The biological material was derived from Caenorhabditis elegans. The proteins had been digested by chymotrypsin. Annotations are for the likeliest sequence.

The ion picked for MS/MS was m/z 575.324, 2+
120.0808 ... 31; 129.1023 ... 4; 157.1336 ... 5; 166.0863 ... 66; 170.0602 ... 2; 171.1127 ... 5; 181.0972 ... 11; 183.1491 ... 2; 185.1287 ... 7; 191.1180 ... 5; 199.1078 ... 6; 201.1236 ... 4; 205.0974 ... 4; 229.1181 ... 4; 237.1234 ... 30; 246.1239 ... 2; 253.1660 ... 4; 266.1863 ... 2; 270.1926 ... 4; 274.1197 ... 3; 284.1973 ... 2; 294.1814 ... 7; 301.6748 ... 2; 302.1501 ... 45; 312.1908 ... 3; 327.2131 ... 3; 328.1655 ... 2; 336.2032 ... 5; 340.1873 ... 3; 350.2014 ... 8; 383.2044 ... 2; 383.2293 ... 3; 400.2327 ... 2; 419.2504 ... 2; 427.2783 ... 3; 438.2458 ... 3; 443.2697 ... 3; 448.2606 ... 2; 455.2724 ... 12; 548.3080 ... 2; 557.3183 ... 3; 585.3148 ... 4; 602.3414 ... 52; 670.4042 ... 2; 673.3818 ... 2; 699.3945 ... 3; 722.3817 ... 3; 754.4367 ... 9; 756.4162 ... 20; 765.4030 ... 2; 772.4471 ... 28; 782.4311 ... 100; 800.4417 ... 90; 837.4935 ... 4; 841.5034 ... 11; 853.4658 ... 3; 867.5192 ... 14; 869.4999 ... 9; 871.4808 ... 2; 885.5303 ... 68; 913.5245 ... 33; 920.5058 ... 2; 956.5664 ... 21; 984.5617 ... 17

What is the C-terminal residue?
Phenylalanine, symbol F.

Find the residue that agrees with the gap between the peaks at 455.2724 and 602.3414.
With a residue mass of 147.0684, phenylalanine (F) matches the gap of 147.0690.

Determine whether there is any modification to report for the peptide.
Negative.

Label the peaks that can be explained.
m/z 782.43: b7-H2O
m/z 800.44: b7
m/z 885.53: a8
m/z 166.09: y1
m/z 602.34: b5
m/z 913.52: b8
m/z 120.08: F immonium
m/z 237.12: y2
m/z 772.45: a7
m/z 956.57: a9
m/z 984.56: b9
m/z 455.27: b4
m/z 181.10: int. PT-H2O
m/z 185.13: int. IA
m/z 294.18: int. PTI-H2O
m/z 199.11: int. PT
m/z 171.11: int. PT-CO
m/z 157.13: int. IA-CO
m/z 270.19: b2
m/z 585.31: b5-NH3
m/z 253.17: b2-NH3
m/z 427.28: a4
m/z 383.23: int. PTIA
m/z 327.21: b3
m/z 312.19: int. PTI
m/z 699.39: b6
m/z 438.25: b4-NH3
m/z 548.31: y5
m/z 448.26: b8-H2O 2+
m/z 301.67: b5 2+

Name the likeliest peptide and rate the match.
LRGQFPTIAF [99%]

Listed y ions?
y1, y2 and y5.